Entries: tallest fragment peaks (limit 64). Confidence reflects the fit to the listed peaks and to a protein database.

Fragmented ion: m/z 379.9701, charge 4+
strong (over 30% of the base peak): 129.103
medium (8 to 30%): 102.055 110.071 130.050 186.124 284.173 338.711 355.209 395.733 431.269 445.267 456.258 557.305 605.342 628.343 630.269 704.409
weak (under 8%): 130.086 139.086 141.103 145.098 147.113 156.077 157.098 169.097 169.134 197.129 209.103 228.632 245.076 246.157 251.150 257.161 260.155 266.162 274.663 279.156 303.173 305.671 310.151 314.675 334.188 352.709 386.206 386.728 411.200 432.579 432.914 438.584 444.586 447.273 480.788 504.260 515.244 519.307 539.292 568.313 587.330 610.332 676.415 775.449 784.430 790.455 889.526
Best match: GKPVHLTGVATTAHK
P(correct): 0.99
Also possible: n/a
Modified residues: none
Molecular formula: C67H113N21O19
Precursor error: -0.6 ppm
Matched intensity: 74%
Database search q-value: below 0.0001
Order not fixed by the main ion series: G1-K2, P3-V4, L6-T7
Marked peaks: y1-H2O 129.103, b2 186.124, y4 456.258, y5 557.305, imm. H 110.071, int PVHLTG 605.342, y6 628.343, b9^2 445.267, y2 284.173, y3 355.209, b8^2 395.733, int PV-CO 169.134, y2-H2O 266.162, int AH 209.103, int PVH 334.188, y6-H2O 610.332, b2-NH3 169.097, y5^2 279.156, b8 790.455, int TAH 310.151, b10^2 480.788, b5 519.307, y6^2 314.675, b5^2 260.155, y13^3 444.586, y8 784.430, y1 147.113, int PVHL 447.273, y4^2 228.632, y6-H2O^2 305.671, int TTAH 411.200, y1-NH3 130.086, b9 889.526, int GV 157.098, y5-H2O 539.292, int PV 197.129, b5-H2O^2 251.150, y11^2 568.313, b8-H2O^2 386.728

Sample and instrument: The sample: material: tempeh; extract: SDS lysate, S-Trap tryptic peptides. The proteins were cleaved with trypsin. Which instrument and fragmentation? Orbitrap Exploris 480 and HCD.